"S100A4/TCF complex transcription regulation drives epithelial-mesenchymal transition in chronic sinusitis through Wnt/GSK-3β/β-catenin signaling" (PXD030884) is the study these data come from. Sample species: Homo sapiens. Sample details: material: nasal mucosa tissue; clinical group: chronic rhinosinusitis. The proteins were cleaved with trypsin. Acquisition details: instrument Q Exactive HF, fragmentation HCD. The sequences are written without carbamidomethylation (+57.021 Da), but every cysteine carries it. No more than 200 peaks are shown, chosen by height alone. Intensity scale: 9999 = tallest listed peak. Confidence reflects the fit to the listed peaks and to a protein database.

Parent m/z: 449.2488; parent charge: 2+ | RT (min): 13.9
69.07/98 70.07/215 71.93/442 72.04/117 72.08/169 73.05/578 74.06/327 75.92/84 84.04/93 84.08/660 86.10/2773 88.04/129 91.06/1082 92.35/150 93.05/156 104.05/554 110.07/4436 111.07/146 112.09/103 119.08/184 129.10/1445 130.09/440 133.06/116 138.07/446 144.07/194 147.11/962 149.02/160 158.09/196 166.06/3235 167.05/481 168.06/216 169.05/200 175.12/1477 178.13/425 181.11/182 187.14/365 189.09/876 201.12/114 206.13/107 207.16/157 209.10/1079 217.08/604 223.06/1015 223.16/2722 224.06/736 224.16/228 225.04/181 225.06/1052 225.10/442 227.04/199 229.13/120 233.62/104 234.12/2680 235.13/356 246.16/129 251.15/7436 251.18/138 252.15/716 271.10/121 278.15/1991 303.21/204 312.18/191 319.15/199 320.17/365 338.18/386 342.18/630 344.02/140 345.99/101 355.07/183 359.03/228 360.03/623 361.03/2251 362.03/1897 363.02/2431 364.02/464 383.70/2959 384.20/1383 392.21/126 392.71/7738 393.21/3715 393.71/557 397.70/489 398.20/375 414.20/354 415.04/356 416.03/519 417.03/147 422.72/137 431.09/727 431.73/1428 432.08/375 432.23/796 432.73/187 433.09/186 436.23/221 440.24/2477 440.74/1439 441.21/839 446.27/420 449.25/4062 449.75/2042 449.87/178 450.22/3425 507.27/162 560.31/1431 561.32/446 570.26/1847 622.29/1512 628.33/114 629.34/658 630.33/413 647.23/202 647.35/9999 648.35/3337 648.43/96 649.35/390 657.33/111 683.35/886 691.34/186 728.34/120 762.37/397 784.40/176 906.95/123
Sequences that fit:
1) LHSNSIAR (almost certain, 99%)
Mods: none; Molecular formula: C37H64N14O12; Precursor mass error: +0.3 ppm; Backbone bonds with an ion: 6 of 7; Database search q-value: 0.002; Organism: Homo sapiens; Precursor neutral mass: 896.483 Da; Specificity: one end was not made by the enzyme
Fragment assignments:
- imm. L/I, 86.10
- imm. H, 110.07
- imm. H+i, 111.07
- imm. R-NH3, 112.09
- y1-NH3, 158.09
- y1, 175.12
- internal SI, 201.12
- a2, 223.16
- a2+i, 224.16
- internal HS, 225.10
- y2-NH3, 229.13
- y2, 246.16
- b2, 251.15
- b2+i, 252.15
- b3-H2O, 320.17
- b3, 338.18
- y7-H2O^2, 383.70
- y7-H2O^2+i, 384.20
- y7^2, 392.71
- y7^2+i, 393.21
- y7^2+2i, 393.71
- parent-H2O^2, 440.24
- parent-H2O^2+i, 440.74
- y4, 446.27
- parent^2, 449.25
- parent^2+i, 449.75
- y5, 560.31
- y5+i, 561.32
- y6-H2O, 629.34
- y6, 647.35
- y6+i, 648.35
- y6+2i, 649.35
- y7, 784.40